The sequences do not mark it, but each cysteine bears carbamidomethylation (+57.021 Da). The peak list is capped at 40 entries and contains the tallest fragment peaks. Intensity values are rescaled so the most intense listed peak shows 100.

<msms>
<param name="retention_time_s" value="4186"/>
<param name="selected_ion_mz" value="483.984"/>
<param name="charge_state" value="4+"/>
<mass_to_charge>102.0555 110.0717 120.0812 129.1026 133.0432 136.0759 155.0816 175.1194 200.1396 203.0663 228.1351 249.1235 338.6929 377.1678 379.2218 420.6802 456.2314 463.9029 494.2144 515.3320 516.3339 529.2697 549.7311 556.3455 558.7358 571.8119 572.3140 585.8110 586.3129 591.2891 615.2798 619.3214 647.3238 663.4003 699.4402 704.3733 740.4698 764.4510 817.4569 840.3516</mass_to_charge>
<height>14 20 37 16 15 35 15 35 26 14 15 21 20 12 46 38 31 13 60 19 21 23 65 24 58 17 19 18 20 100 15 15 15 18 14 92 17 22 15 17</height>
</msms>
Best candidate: YRVGDLLEFSCHSGHR
Probability: 99%
Modifications: only the fixed ones
Theoretical neutral mass: 1931.9061 Da
Bond coverage: 8 of 15
Source protein: Complement factor H (Cfh, P06909)
Order taken from the database: Y1-D5, C11-H12, S13-H15
Fragment annotation: b5 = 591.2891; b6 = 704.3733; y9-H2O++ = 549.7311; y8++ = 494.2144; y9++ = 558.7358; y7++ = 420.6802; imm(F) = 120.0812; imm(Y) = 136.0759; y1 = 175.1194; y4 = 456.2314; imm(H) = 110.0717; y7 = 840.3516; y10++ = 615.2798; b7 = 817.4569; imm(C(cam)) = 133.0432; imm(E) = 102.0555; y6++ = 377.1678

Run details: The specimen is from Mus musculus. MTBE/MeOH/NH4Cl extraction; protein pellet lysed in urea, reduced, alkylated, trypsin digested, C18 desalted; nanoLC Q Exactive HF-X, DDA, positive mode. The protease used was trypsin. Acquisition: HCD on Q Exactive HF-X.